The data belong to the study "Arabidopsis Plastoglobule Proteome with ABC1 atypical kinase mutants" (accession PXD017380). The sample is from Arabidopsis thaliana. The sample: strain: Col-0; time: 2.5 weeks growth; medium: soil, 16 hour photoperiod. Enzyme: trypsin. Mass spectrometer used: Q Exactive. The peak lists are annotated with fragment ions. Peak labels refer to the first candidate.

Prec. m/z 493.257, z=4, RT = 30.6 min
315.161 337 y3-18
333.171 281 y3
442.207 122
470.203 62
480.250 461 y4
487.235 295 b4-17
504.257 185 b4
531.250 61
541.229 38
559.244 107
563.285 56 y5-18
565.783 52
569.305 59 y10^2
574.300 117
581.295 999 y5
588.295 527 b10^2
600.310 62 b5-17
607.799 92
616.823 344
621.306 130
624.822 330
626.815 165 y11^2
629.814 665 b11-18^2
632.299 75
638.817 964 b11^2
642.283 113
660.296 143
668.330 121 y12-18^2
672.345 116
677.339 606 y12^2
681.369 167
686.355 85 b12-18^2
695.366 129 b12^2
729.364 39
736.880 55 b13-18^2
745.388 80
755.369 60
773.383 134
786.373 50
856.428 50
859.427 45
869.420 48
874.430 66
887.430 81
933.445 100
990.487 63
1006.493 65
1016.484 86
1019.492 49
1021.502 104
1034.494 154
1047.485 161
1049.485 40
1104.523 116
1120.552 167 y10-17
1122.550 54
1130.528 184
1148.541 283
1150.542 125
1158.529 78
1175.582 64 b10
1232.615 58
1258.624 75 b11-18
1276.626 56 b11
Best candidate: KNFNITDRGETITFEGK, probability 99%
Chemical formula: C86H136N24O29
Calculated mass: 1968.9905 Da
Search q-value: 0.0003
Neutral mass: 1968.999 Da
Order taken from the database: K1-N4, R8-E10, E15-K17